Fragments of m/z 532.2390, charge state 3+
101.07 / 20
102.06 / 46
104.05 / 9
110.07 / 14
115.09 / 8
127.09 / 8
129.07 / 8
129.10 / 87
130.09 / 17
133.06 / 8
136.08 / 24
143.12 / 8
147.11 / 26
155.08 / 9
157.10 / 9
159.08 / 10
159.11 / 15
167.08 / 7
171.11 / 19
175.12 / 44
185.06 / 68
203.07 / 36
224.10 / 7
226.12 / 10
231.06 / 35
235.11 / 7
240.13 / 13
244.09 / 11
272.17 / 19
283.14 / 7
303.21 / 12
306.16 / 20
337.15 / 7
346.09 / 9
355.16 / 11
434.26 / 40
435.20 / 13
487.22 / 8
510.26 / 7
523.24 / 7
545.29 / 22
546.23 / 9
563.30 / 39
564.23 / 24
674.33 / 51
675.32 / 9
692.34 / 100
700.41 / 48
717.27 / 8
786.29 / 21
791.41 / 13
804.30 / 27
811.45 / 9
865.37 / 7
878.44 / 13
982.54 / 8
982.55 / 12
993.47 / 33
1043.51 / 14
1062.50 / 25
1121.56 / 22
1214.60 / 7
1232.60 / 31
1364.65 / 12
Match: DDDQKDSVEEMRK
Posterior probability: 99%
Modified residues: none | Elemental formula: C62H103N19O28S | Theoretical neutral mass: 1593.6941 Da | Intensity explained: 57% | Bonds covered: 11 of 12 | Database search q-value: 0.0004 | From protein: Probable ATP-dependent RNA helicase DHX37 (DHX37, Q8IY37) | Residues: 504-516 | Species: Homo sapiens | Order not shown by the fragments: none
Ion assignments: 147.11 y1, 303.21 y2, 434.26 y3, 563.30 y4, 692.34 y5, 791.41 y6, 878.44 y7, 993.47 y8, 1121.56 y9, 1364.65 y11, 231.06 b2, 346.09 b3, 717.27 b6, 804.30 b7, 129.10 y1-18, 130.09 y1-17, 545.29 y4-18, 674.33 y5-18, 1232.60 y10-17, 786.29 b7-18, 203.07 a2, 244.09 internal DQ, 101.07 immonium Q, 102.06 immonium E, 104.05 immonium M

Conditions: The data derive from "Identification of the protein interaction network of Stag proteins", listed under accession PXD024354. In terms of species, the sample is from Homo sapiens. Sample details: strain: HCT116 RAD21-mAID-mClover OsTIR1; material: chromatin-bound protein immunoprecipitate. Protein digestion was performed with trypsin. Acquisition instrument: Q Exactive. Note that fragments of known charge are reported as if singly charged.